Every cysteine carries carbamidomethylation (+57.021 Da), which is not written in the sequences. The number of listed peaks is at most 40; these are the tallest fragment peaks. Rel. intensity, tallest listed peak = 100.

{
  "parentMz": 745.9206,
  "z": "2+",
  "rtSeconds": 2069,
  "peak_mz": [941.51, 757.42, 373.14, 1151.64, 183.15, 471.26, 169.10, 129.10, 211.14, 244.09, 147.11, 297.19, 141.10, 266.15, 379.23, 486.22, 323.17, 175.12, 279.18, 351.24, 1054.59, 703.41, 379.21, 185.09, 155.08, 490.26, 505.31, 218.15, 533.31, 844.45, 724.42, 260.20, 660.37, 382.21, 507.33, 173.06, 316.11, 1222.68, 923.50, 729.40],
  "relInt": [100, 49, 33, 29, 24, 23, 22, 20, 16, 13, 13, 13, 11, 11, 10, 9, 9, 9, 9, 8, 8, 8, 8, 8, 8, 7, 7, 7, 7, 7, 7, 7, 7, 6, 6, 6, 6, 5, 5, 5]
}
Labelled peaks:
941.51,y10
757.42,y8
1151.64,y12
183.15,int(PL-CO)
471.26,y10++
169.10,int(PA)
129.10,y1-H2O
211.14,int(PL)
147.11,y1
141.10,int(PA-CO)
266.15,int(PAP)
379.23,int(PAPL)
323.17,b3-NH3
1054.59,y11
379.21,y8++
185.09,int(PS)
155.08,int(PG)
490.26,y5
218.15,y2
533.31,b5-NH3
844.45,y9
660.37,y7
382.21,int(PGLN)
1222.68,y13
923.50,y10-H2O
Proposed sequence: [Carbamyl]-KPAPLPSPGLNSAAK
How sure: near certain
Other contenders: none
PTMs: carbamylation on the N-terminus | Formula: C66H111N19O20 | Precursor error: +0.9 ppm | Cleavages seen: 10 of 14 | Protein match: B-cell lymphoma/leukemia 11B (BCL11B, Q9C0K0) | Residues: 672-686 | Protein's organism: Homo sapiens

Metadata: This one is from Homo sapiens. Experimental condition: clinical group: histologically normal; time: adult; material: CD4+ T cells; extract: basic reversed-phase peptide fractionation; method: basic reversed-phase fractionation, LTQ Orbitrap Elite; fraction: 06. The peptides result from digestion with trypsin. MS2 fragmentation method: HCD.